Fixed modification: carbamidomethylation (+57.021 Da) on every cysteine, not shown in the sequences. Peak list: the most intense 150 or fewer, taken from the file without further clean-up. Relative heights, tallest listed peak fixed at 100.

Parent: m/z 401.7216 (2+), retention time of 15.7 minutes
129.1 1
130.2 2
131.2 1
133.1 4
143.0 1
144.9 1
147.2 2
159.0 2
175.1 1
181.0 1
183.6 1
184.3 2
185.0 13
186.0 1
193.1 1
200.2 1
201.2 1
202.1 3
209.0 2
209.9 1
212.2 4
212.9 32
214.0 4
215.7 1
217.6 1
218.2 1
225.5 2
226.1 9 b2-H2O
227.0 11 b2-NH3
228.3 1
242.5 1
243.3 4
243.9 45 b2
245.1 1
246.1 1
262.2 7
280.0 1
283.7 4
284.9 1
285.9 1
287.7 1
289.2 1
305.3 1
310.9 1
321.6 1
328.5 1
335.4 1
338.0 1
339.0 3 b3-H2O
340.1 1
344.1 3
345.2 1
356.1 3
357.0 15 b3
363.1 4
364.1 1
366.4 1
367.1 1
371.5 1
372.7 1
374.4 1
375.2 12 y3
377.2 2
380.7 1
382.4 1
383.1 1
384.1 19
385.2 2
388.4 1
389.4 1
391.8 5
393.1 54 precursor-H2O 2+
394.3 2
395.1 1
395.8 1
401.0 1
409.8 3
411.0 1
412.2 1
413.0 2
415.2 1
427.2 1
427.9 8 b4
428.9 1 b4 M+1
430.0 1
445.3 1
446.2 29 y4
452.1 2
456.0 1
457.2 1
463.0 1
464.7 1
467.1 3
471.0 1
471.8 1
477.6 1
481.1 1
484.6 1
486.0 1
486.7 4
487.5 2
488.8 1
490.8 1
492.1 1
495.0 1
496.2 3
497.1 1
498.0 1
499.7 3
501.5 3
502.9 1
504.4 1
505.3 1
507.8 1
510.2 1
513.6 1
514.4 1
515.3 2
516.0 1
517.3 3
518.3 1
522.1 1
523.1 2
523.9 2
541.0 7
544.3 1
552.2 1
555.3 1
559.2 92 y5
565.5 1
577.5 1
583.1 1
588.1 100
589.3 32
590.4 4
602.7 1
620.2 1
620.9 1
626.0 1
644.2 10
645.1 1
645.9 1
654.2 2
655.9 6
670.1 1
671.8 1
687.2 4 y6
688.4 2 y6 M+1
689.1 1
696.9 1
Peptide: DQLAIDK (99%)
Theoretical neutral mass: 801.4232 Da | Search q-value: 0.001 | Source protein: Enolase (eno, A0A2T5IN80) | Position in protein: 86-92

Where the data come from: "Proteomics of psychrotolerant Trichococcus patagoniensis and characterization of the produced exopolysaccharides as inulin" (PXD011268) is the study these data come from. The biological material was derived from Trichococcus patagoniensis. enzyme=trypsin. Spectra were recorded on LTQ Orbitrap using CID fragmentation. Fragments were measured at unit resolution, so match them within 0.5 m/z.